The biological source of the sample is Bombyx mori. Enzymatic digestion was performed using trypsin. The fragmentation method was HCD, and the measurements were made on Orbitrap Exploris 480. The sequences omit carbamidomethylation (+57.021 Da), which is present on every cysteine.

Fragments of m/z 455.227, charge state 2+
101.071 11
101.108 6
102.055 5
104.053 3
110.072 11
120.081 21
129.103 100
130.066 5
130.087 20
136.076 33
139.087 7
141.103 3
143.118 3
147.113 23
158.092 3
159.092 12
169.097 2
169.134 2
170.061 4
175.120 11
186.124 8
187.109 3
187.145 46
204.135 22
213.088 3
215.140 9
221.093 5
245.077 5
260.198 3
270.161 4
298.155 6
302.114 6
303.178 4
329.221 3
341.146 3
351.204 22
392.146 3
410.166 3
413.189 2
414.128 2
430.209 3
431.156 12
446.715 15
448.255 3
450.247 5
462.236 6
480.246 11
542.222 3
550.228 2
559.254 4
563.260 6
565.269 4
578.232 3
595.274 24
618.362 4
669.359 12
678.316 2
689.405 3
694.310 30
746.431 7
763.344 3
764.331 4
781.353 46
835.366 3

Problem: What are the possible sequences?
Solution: KWDEFGK, 99%

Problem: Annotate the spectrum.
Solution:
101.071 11 unknown
101.108 6 a1
102.055 5 Imm-E
104.053 3 unknown
110.072 11 unknown
120.081 21 Imm-F
129.103 100 y1-H2O
130.066 5 unknown
130.087 20 y1-NH3
136.076 33 unknown
139.087 7 unknown
141.103 3 unknown
143.118 3 unknown
147.113 23 y1
158.092 3 unknown
159.092 12 Imm-W
169.097 2 unknown
169.134 2 unknown
170.061 4 unknown
175.120 11 unknown
186.124 8 y2-H2O
187.109 3 y2-NH3
187.145 46 unknown
204.135 22 y2
213.088 3 unknown
215.140 9 unknown
221.093 5 unknown
245.077 5 unknown
260.198 3 unknown
270.161 4 unknown
298.155 6 b2-NH3
302.114 6 unknown
303.178 4 unknown
329.221 3 unknown
341.146 3 unknown
351.204 22 y3
392.146 3 int. DEF
410.166 3 unknown
413.189 2 unknown
414.128 2 unknown
430.209 3 b3
431.156 12 int. WDE
446.715 15 parent-NH3²⁺
448.255 3 unknown
450.247 5 unknown
462.236 6 y4-H2O
480.246 11 y4
542.222 3 b4-NH3
550.228 2 unknown
559.254 4 b4
563.260 6 unknown
565.269 4 unknown
578.232 3 unknown
595.274 24 y5
618.362 4 unknown
669.359 12 unknown
678.316 2 unknown
689.405 3 unknown
694.310 30 unknown
746.431 7 unknown
763.344 3 b6
764.331 4 y6-NH3
781.353 46 y6
835.366 3 unknown

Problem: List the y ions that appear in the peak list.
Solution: y1, y2, y3, y4, y5 and y6.